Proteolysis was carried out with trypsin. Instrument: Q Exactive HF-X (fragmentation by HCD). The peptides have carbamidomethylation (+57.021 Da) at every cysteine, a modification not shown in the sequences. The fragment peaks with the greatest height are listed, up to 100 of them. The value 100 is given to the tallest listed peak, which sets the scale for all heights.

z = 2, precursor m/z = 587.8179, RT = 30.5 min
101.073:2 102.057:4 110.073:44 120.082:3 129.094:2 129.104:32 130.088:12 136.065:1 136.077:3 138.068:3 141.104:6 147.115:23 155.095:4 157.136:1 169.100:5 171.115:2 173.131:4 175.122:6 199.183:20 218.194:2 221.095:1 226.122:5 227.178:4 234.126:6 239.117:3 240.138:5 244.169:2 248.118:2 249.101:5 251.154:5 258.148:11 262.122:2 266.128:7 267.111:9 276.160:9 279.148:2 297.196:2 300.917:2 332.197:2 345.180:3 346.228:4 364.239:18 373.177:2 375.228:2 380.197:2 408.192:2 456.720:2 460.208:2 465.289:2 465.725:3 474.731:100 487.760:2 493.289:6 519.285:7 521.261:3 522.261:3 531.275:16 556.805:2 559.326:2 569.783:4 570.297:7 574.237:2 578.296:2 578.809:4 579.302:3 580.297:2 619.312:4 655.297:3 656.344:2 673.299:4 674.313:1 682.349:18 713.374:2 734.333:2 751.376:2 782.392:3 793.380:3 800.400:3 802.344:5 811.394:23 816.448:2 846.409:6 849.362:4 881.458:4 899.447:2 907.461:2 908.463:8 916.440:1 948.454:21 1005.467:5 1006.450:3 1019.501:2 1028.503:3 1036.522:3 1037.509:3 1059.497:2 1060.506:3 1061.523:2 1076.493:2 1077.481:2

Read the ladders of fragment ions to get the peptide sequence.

The precursor ion at m/z 587.8179 carries charge 2+, so its neutral mass is 1173.621 Da.

y ladder from the C-terminus, baseline water + proton = 19.018:
y1 147.115: +128.097 = K
y2 276.160: +129.045 = E
y3 375.228: +99.068 = V
y5 519.285: +144.057 = a gap, perhaps G + S
y6 682.349: +163.064 = Y
y7 811.394: +129.045 = E
y8 948.454: +137.060 = H
MH+ minus the last y ion: 226.17 = maybe L/I + L/I

Series: b; read from: N-terminus; start: a proton (1.007):
b2 227.178: +226.171 = maybe L/I + L/I
b3 364.239: +137.061 = H
b4 493.289: +129.050 = E
b5 656.344: +163.055 = Y
b6 713.374: +57.030 = G
b7 800.400: +87.026 = S
Taking water and the last b ion from MH+ leaves 356.22 = residues left unassigned

So far the sequence reads (226.171 Da)HEYGSVEK, with masses in place of the unread parts.

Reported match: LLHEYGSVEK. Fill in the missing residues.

LL accounts for the 226.171 gap (calc. 226.168).
Peptide mass: 1173.603 Da (calculated).

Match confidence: confident
Peak assignments: 102.06 is imm. E; 110.07 is imm. H; 129.10 is y1-H2O; 130.09 is y1-NH3; 136.08 is imm. Y; 147.12 is y1; 199.18 is a2; 221.10 is internal-YG; 227.18 is b2; 239.12 is internal-HE-CO; 249.10 is internal-HE-H2O; 251.15 is internal-LH; 258.15 is y2-H2O; 267.11 is internal-HE; 276.16 is y2; 346.23 is b3-H2O; 364.24 is b3; 373.18 is internal-GSVE; 375.23 is y3; 380.20 is internal-LHE; 465.29 is a4; 465.73 is y8-H2O²⁺; 474.73 is y8²⁺; 493.29 is b4; 519.29 is y5; 522.26 is y9-H2O²⁺; 531.28 is y9²⁺; 578.81 is precursor-H2O²⁺; 579.30 is precursor-NH3²⁺; 656.34 is b5; 682.35 is y6; 713.37 is b6; 782.39 is b7-H2O; 793.38 is y7-H2O; 800.40 is b7; 811.39 is y7; 881.46 is b8-H2O; 948.45 is y8